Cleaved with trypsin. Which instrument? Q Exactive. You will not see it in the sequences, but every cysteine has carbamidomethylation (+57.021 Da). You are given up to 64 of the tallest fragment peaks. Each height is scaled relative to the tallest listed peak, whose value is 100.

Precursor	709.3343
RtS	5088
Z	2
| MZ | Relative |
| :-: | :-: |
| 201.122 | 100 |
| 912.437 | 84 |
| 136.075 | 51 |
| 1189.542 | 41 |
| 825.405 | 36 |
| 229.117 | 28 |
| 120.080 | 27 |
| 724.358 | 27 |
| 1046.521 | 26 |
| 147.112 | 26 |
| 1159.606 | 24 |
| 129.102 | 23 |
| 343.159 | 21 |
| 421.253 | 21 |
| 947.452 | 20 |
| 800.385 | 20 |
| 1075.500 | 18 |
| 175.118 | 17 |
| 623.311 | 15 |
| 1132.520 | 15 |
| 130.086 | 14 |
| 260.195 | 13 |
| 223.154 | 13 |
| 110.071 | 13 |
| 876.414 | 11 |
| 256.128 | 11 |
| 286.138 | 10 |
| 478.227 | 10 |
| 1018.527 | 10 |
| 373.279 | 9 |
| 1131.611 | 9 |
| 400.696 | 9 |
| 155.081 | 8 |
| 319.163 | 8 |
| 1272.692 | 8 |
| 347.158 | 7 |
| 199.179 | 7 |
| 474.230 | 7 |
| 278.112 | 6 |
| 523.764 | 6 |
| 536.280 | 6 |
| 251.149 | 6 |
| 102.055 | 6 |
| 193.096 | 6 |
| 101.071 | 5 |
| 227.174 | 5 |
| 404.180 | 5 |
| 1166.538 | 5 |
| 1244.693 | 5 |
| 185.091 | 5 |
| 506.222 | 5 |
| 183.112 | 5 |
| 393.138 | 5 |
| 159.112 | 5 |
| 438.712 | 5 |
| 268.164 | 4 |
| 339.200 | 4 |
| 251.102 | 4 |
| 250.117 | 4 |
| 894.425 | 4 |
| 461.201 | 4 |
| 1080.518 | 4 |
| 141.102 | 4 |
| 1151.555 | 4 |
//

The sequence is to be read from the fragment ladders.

The precursor appears at m/z 709.3343 with charge 2+; its neutral mass is 1416.654 Da.

y-ion ladder, read starting at the C-terminus, from H2O plus a proton (19.018):
y1 175.118: +156.100 = R
y3 421.253: +246.135 = possibly F + V (order not shown)
y4 536.280: +115.027 = D
y5 623.311: +87.031 = S
y6 724.358: +101.047 = T
y7 825.405: +101.047 = T
y8 912.437: +87.032 = S
y9 1075.500: +163.063 = Y
y10 1132.520: +57.020 = G
y11 1189.542: +57.022 = G
Going from the last y ion to the whole peptide (MH+): 228.12 = possibly D + L/I, or E + V (order not shown)

b series read N-terminus first; origin at a proton (1.007):
b2 229.117: +228.110 = possibly D + L/I, or E + V, or M + P (order not shown)
b3 286.138: +57.021 = G
b4 343.159: +57.021 = G
b5 506.222: +163.063 = Y

So far the sequence reads [gap 228.110]GGYSTTSD[gap 246.135]R, with masses in place of the unread parts.

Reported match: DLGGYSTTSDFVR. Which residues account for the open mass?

The gap of 228.110 is DL, calculated 228.111.
The gap of 246.135 is FV, calculated 246.137.
The peptide's calculated mass is 1416.652 Da.

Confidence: 99%
Annotation:
120.080,imm(F)
136.075,imm(Y)
175.118,y1
201.122,a2
229.117,b2
251.102,internal YS
278.112,internal GGY
286.138,b3
343.159,b4
421.253,y3
478.227,a5
506.222,b5
536.280,y4
623.311,y5
724.358,y6
825.405,y7
894.425,y8-H2O
912.437,y8
1075.500,y9
1132.520,y10
1189.542,y11
Probable second peptide in the scan: RATVENEFVLLK, charge 2, m/z 709.90; its peaks: y1 147.112, y2 260.195, y3 373.279, b7 800.385, b8 947.452, b9 1046.521, b10 1159.606, b11 1272.692